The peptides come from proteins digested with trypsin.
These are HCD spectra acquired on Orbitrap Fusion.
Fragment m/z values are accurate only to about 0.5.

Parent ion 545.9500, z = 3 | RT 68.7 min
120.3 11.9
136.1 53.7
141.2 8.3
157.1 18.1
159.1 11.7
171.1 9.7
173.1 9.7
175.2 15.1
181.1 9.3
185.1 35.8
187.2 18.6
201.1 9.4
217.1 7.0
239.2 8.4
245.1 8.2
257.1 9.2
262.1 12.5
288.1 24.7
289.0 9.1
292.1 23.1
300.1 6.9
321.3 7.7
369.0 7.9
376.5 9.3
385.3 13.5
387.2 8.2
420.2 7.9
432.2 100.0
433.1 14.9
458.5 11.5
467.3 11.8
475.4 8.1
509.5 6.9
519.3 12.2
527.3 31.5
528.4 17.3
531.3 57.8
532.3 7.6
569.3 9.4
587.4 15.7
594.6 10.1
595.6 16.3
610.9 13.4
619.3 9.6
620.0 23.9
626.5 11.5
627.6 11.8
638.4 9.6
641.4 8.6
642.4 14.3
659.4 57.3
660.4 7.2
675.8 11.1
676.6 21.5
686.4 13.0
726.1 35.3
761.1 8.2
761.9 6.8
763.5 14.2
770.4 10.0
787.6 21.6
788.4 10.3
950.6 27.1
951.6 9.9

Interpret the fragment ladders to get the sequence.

A neutral mass of 1634.828 Da follows from the precursor at m/z 545.9500 with charge 3+.

y-ion series, C-terminus onward, starting at 19.018 (water plus a proton):
y1 175.2: +156.2 = R
y2 262.1: +86.9 = S
y4 432.2: +170.1 = a gap that fits A + V, or G + L/I (order open)
y5 531.3: +99.1 = V
y6 659.4: +128.1 = K/Q
y7 787.6: +128.2 = K/Q
y8 950.6: +163.0 = Y
Gap from the last y ion to MH+: 685.2 = a gap (residues unknown)

The b ions, taken from the N-terminus, build up from a proton (1.007):
b ion 187.2: +186.2 = a gap that fits W, or A + D, or E + G, or S + V (order open)
b ion 300.1: +112.9 = L/I
b ion 387.2: +87.1 = S
b ion 587.4: +200.2 = a gap that fits A + E, or L/I + S, or T + V (order open)
b ion 686.4: +99.0 = V

From these steps alone: {186.2}LS{200.2}VY(K/Q)(K/Q)V{170.1}SR. Read L as L or I.

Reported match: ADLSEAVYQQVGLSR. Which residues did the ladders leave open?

- AD: calculated 186.064, observed 186.2
- EA: calculated 200.080, observed 200.2
- GL: calculated 170.106, observed 170.1
Its calculated mass is 1634.826 Da, and the precursor gives 1634.828.

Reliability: 0.99
Marked peaks: Imm-Y 136.1, y1-H2O 157.1, a2 159.1, y1 175.2, b2 187.2, y2-NH3 245.1, y2 262.1, b3 300.1, b4 387.2, y4 432.2, y4 13C 433.1, y5 531.3, y5 13C 532.3, b6-H2O 569.3, b6 587.4, y6-H2O 641.4, y6-NH3 642.4, y6 659.4, y6 13C 660.4, b7 686.4, y7-NH3 770.4, y7 787.6, y7 13C 788.4, y8 950.6, y8 13C 951.6